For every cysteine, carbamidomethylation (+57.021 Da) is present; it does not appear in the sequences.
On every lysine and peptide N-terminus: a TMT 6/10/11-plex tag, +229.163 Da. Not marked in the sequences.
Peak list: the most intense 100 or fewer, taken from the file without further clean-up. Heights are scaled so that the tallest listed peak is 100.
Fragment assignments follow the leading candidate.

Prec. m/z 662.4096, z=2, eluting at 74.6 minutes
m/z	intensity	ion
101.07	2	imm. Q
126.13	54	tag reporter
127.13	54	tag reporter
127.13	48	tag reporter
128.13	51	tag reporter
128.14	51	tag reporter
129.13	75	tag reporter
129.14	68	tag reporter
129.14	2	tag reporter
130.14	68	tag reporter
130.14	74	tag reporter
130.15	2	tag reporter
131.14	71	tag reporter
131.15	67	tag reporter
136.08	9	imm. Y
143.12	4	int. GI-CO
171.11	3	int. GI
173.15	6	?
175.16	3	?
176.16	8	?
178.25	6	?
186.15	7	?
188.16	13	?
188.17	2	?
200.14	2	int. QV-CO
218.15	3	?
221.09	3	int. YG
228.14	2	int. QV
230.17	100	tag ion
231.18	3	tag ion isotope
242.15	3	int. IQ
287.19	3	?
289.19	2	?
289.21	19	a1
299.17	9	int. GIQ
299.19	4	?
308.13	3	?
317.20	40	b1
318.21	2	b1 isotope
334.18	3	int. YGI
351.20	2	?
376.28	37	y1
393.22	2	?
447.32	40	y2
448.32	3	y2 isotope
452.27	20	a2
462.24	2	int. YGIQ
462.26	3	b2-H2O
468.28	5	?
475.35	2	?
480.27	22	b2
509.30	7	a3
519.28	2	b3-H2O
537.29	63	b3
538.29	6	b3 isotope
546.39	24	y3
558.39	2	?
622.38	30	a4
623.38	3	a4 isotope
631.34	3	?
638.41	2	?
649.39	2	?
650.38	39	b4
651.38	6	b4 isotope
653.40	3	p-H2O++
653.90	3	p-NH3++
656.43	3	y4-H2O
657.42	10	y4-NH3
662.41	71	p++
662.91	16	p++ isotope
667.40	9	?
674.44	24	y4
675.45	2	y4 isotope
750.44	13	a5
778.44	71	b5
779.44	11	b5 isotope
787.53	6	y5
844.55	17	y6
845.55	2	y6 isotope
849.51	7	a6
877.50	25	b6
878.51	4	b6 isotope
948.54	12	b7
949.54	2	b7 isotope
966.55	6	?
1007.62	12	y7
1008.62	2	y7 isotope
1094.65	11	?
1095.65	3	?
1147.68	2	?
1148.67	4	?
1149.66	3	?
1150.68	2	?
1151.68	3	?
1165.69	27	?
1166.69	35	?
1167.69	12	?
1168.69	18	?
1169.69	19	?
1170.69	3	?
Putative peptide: SYGIQVAK (prob. 99%)
PTMs: only the fixed ones | Chemical formula: C55[13C]8H104N12[15N]2O16 | Precursor mass error: +6.2 ppm | Matched intensity: 86% | Cleavages seen: 7 of 7 | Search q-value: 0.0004 | From protein: DNA mismatch repair protein MutS (mutS, Q24X61) | Position in protein: 770-777

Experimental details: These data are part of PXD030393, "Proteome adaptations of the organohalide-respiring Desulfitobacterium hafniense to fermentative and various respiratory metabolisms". Source organism: Desulfitobacterium hafniense DCB-2. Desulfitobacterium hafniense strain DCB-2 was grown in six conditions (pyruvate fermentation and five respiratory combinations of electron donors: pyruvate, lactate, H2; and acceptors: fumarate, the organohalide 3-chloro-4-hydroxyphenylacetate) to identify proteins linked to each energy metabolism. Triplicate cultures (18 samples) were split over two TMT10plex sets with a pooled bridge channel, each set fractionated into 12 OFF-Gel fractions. Sample conditions: strain: DCB-2; material: cells; extract: OFF-Gel peptide fraction; fraction: 12. The protease used was trypsin. The spectra come from Orbitrap Fusion Lumos, and fragmentation was by HCD.